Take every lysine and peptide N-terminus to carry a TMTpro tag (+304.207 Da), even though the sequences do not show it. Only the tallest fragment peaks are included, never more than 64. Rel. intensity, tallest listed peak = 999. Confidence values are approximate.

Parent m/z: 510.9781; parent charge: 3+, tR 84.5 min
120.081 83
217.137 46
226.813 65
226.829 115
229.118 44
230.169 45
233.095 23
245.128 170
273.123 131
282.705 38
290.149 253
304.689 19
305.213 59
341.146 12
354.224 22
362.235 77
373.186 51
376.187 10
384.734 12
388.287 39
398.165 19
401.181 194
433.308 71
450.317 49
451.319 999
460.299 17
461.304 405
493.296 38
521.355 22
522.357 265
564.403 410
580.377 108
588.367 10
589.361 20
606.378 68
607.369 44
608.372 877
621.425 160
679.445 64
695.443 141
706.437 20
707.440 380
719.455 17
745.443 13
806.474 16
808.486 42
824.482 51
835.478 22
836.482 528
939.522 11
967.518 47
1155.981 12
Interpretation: GVFVEMLK
Posterior probability: 99%
Elemental formula: C59[13C]14H121N11[15N]4O17S
Precursor error: -0.8 ppm
Bonds covered: 7 of 7
Protein: Capsular polysaccharide synthesis enzyme Cap5F (capF, Q6MME1)
Protein positions: 257-264
Organism: Bdellovibrio bacteriovorus
Precursor neutral mass: 1529.912 Da
Order taken from the database: none
What each peak is: imm. F 120.081, int(VE) 229.118, y2²⁺ 282.705, tag ion 305.213, b1 362.235, int(FVE) 376.187, a2 433.308, y1 451.319, b2 461.304, y2 564.403, a3 580.377, b3 608.372, a4 679.445, y3 695.443, b4 707.440, y4-H2O 806.474, a5 808.486, y4 824.482, b5 836.482, a6 939.522, b6 967.518

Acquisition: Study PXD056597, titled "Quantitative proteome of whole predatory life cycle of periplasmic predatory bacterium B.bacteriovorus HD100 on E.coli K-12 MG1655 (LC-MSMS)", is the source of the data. This one is from Bdellovibrio bacteriovorus HD100. Cleaved with trypsin. Measured on Orbitrap Fusion Lumos.